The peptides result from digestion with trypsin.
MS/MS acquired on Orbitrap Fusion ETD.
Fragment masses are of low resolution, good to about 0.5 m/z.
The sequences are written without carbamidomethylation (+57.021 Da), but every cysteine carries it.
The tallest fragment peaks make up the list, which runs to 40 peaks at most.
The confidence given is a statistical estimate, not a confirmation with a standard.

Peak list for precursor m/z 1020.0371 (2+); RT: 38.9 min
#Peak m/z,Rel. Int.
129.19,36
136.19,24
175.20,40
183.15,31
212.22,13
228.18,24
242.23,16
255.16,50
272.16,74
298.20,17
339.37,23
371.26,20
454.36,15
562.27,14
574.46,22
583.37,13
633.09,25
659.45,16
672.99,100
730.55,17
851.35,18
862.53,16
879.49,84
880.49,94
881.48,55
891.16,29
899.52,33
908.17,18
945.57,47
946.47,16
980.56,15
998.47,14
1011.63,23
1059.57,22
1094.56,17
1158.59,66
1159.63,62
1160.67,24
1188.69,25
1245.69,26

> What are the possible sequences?
AGIPIQDRENPTNVYVPR
Match probability: 0.99

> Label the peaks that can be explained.
175.20 y(1)
272.16 y(2)
371.26 y(3)
945.57 y(8)
1059.57 y(9)
1188.69 y(10)
672.99 y(11)²⁺
730.55 y(12)²⁺
899.52 y(15)²⁺
129.19 b(2)
242.23 b(3)
339.37 b(4)
980.56 b(9)
1094.56 b(10)
255.16 y(2)-NH3
562.27 b(6)-H2O
851.35 b(8) or y(14)²⁺
136.19 imm. Y
946.47 y(8)+i